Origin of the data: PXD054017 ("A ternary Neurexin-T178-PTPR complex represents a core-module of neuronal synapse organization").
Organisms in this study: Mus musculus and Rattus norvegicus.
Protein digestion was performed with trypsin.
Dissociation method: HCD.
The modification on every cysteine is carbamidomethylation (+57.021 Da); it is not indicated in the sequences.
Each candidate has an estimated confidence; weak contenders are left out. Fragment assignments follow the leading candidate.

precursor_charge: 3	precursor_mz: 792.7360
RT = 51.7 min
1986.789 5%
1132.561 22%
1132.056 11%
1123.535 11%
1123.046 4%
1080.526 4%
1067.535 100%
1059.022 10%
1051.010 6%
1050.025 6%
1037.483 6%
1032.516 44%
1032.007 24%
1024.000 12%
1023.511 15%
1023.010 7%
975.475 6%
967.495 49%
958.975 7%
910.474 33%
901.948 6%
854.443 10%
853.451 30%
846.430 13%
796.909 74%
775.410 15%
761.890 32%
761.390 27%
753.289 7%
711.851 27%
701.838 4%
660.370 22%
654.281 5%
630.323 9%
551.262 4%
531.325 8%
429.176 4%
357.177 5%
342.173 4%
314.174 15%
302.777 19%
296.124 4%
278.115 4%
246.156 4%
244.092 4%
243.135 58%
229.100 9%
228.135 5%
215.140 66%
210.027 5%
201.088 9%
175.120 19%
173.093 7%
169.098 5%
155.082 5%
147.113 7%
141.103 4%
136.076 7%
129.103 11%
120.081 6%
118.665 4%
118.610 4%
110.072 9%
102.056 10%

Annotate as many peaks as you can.
y1 +R = 175.120, y2 +A = 246.156, y5 +ATL = 531.325, y6 +E = 660.370, y8 +AD = 846.430, y9 +E = 975.475, y11++ +RQ = 630.323, y12++ +Y = 711.851, y13++ +V = 761.390, y14++ +A = 796.909, y15++ +L = 853.451, y16++ +N = 910.474, y17++ +N = 967.495, y18++ +E = 1032.007, y19++ +A = 1067.535, y20++ +E = 1132.056, b2 +LE = 243.135, b3 +A = 314.174, y17-NH3++ = 958.975, y18-H2O++ = 1023.010, y18-NH3++ = 1023.511, y19-NH3++ = 1059.022, y20-H2O++ = 1123.046, y20-NH3++ = 1123.535, b6-NH3 = 654.281, a2 = 215.140, int. AT-H2O = 155.082, int. AT = 173.093, int. EA = 201.088, int. NL = 228.135, int. EN = 244.092, int. AENN = 429.176, E immonium = 102.056, Y immonium = 136.076, y13++ isotope = 761.890, y18++ isotope = 1032.516, y20++ isotope = 1132.561

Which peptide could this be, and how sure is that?
LEAENNLAVYRQEADEATLAR [99%]

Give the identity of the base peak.
The ion y19++ accounts for m/z 1067.535: the last 19 residues (AENNLAVYRQEADEATLAR), charge 2+.

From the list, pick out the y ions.
y1, y2, y5, y6, y8, y9, y11, y12, y13, y14, y15, y16, y17, y18, y19 and y20.